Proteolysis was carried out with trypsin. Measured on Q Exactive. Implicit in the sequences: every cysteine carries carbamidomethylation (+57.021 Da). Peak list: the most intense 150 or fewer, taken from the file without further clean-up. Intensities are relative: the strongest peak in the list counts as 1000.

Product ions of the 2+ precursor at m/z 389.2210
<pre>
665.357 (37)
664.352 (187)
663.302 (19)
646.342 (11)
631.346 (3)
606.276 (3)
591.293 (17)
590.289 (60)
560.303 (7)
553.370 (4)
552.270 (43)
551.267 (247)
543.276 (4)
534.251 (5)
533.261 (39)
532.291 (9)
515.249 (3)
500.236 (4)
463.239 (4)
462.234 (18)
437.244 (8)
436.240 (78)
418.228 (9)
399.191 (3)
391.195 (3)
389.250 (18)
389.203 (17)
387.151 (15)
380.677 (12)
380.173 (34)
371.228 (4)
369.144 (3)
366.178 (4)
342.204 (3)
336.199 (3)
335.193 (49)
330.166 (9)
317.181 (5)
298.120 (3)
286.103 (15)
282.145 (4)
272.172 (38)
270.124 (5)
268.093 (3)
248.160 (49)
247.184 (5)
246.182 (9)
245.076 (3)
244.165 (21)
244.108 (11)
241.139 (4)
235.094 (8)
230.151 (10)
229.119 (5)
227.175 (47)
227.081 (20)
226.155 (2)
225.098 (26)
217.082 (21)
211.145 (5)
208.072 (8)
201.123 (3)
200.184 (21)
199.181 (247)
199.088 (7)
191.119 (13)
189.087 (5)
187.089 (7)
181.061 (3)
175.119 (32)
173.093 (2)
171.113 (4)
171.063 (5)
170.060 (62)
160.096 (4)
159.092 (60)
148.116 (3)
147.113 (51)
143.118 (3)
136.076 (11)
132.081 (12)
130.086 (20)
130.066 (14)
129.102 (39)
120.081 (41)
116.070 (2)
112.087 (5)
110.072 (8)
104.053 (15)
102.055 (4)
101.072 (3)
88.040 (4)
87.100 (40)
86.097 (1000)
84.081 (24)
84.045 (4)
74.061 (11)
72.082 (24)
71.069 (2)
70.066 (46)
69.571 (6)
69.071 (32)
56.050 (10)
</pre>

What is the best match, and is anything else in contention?
ILDTSTK
Confidence: 99%

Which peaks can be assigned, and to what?
m/z 86.097: imm L/I
m/z 199.181: a2
m/z 551.267: y5
m/z 664.352: y6
m/z 436.240: y4
m/z 147.113: y1
m/z 335.193: y3
m/z 248.160: y2
m/z 227.175: b2
m/z 552.270: y5 13C
m/z 87.100: imm L/I 13C
m/z 129.102: y1-H2O
m/z 533.261: y5-H2O
m/z 665.357: y6 13C
m/z 84.081: imm K-NH3
m/z 217.082: internal DT
m/z 200.184: a2 13C
m/z 130.086: y1-NH3
m/z 74.061: imm T
m/z 646.342: y6-H2O
m/z 230.151: y2-H2O
m/z 418.228: y4-H2O
m/z 330.166: internal LDT
m/z 437.244: y4 13C
m/z 189.087: internal TS
m/z 229.119: internal LD
m/z 317.181: y3-H2O
m/z 88.040: imm D
m/z 201.123: internal LD-CO
m/z 342.204: b3
m/z 148.116: y1 13C
m/z 336.199: y3 13C

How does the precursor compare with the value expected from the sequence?
Error -0.7 ppm vs. calculated m/z 389.2213.

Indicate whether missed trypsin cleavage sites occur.
Zero missed sites.